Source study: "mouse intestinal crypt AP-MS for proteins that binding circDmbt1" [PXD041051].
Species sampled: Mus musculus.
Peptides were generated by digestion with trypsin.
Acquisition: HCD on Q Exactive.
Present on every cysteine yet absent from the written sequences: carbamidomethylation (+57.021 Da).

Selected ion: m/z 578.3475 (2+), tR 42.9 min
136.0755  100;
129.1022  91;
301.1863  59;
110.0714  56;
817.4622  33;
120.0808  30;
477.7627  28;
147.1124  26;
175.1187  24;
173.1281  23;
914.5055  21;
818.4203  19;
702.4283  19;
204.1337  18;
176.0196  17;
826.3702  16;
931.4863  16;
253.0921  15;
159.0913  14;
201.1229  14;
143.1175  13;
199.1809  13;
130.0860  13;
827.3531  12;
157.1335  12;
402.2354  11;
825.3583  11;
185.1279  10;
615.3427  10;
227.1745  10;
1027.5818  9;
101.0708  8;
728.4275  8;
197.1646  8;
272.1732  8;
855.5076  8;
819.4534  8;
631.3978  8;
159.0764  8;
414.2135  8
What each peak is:
y1	147.1124
y2	204.1337
y3	301.1863
y4	402.2354
y6	615.3427
y7	728.4275
y8	914.5055
y9	1027.5818
b7	855.5076
y1-H2O	129.1022
y1-NH3	130.0860
int. WLN	414.2135
imm W	159.0913
Best match: KLWLNVTPGK [0.99]
Mods: none; Chemical formula: C55H90N14O13; Precursor error: -0.6 ppm; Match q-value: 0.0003